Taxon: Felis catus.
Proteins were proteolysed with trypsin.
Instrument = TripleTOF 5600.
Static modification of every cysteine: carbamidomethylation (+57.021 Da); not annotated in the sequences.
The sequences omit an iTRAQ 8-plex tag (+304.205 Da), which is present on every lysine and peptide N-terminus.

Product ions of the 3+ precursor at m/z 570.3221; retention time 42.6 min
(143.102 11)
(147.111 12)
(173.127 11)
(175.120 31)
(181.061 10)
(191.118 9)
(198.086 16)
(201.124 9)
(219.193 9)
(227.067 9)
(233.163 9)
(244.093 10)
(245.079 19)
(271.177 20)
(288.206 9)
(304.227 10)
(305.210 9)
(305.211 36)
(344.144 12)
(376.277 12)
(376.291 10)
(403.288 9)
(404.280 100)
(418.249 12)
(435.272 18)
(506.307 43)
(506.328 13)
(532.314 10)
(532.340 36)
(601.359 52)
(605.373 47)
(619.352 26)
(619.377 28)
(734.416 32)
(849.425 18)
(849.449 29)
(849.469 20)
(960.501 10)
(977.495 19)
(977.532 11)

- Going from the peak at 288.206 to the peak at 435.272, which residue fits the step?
  The spacing comes out at 147.066. That corresponds to phenylalanine (F), residue mass 147.068.

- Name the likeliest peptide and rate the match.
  {"VQSLQDEVAFLR": "near certain"}

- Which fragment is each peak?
  175.120: y1
288.206: y2
435.272: y3
506.307: y4
605.373: y5
734.416: y6
849.449: y7
977.495: y8
404.280: b1
532.340: b2
619.377: b3
271.177: y2-NH3
418.249: y3-NH3
601.359: b3-H2O
376.291: a1
173.127: internal SL-CO
201.124: internal SL
227.067: internal DE-H2O
244.093: internal QD
245.079: internal DE
344.144: internal DEV
305.211: tag ion

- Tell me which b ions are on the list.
  b1, b2 and b3.

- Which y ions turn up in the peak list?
  y1, y2, y3, y4, y5, y6, y7 and y8.

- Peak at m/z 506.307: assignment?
  m/z 506.307 = y4; the last 4 residues (AFLR), charge 1+.